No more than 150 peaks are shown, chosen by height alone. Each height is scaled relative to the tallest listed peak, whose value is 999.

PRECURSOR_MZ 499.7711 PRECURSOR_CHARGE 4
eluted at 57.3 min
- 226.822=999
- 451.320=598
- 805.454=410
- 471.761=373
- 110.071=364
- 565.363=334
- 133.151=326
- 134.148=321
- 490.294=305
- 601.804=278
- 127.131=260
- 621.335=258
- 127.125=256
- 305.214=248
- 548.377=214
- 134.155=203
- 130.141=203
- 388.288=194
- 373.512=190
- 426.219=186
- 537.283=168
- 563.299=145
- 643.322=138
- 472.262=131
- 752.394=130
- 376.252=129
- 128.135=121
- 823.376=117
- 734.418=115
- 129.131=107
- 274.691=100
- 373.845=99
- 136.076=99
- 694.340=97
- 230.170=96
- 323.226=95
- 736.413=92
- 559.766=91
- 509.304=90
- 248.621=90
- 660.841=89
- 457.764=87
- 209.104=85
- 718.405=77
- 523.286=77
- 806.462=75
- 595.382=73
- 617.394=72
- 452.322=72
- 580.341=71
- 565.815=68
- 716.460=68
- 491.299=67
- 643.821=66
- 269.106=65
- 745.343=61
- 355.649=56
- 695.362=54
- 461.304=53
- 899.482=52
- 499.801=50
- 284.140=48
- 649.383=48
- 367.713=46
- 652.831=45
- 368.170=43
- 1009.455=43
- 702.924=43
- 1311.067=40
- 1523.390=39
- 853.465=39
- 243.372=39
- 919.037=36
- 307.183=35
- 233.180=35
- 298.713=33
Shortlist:
1) [TMTpro]-ANMLAHMETQNK[TMTpro]	99%
Chemical formula: C72[13C]14H144N20[15N]4O25S2
Explained intensity: 56%
Precursor neutral mass: 1995.055 Da
Order not fixed by the main ion series: T9-Q10
Assigned peaks:
mz,ion
110.071,Imm-H
127.125,reporter
127.131,reporter
128.135,reporter
129.131,reporter
130.141,reporter
133.151,reporter
134.148,reporter
134.155,reporter
209.104,internal-AH
269.106,internal-HM
305.214,intact tag
376.252,b1
451.320,y1
452.322,y1 13C
471.761,b6++
472.262,b6++ 13C
490.294,b2
491.299,b2 13C
537.283,b7++
565.363,y2
601.804,b8++
621.335,b3
643.322,b9-H2O++
643.821,b9-H2O++ 13C
734.418,b4
805.454,b5
806.462,b5 13C

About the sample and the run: Proteins were subjected to digestion with trypsin. Instrument = Orbitrap Fusion Lumos.